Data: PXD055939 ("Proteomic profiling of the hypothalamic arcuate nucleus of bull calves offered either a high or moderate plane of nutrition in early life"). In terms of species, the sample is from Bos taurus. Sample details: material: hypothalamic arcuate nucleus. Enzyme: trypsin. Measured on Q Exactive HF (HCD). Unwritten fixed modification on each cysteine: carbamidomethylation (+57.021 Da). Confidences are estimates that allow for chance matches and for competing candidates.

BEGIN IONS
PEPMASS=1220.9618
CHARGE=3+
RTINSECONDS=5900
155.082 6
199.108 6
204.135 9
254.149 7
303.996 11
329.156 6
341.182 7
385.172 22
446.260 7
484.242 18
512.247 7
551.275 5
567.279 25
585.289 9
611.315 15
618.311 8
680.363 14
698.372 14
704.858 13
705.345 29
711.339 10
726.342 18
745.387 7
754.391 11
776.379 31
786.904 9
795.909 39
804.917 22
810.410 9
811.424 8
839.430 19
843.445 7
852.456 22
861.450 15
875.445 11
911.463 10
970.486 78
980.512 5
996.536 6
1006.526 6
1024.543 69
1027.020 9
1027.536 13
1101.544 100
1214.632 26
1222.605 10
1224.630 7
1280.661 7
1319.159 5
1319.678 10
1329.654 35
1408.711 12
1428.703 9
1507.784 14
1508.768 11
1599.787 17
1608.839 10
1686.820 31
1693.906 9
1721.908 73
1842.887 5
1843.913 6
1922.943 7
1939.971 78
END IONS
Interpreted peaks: 204.135 = y2, 446.260 = y4, 618.311 = y6, 705.345 = y7, 776.379 = y8, 875.445 = y9, 1101.544 = y11, 551.275 = y11(2+), 1214.632 = y12, 1329.654 = y13, 1428.703 = y14, 1599.787 = y16, 1686.820 = y17, 1842.887 = y19, 1939.971 = y20, 970.486 = y20(2+), 1027.020 = y21(2+), 1319.159 = y27(2+), 329.156 = b3, 711.339 = b7, 810.410 = b8, 911.463 = b9, 1024.543 = b10, 1408.711 = b14, 704.858 = b14(2+), 1507.784 = b15, 754.391 = b15(2+), 1608.839 = b16, 804.917 = b16(2+), 1721.908 = b17, 861.450 = b17(2+), 1280.661 = b26(2+), 1922.943 = y20-17, 1006.526 = b10-18, 745.387 = b15-18(2+), 795.909 = b16-18(2+), 852.456 = b17-18(2+), 1693.906 = a17, 155.082 = int. PG, 199.108 = int. PT, 254.149 = int. PGV, 341.182 = int. PGVS, 385.172 = int. PTGE, 484.242 = int. PTGEV, 512.247 = int. PGVSGN, 585.289 = int. PTGEVT
Best hit: GDRPGIDVTLPTGEVTLPGVSGNVDLPEVASGDLEGK [high, 99%]
Modifications: none; Elemental formula: C157H258N42O58; Theoretical neutral mass: 3659.8530 Da; Matched intensity: 82%; Bond coverage: 22 of 36; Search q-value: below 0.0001; Order taken from the database: G1-R3, P4-D7, P11-E14, G19-V20, G22-N23, P27-E28, G32-D33, L34-E35, G36-K37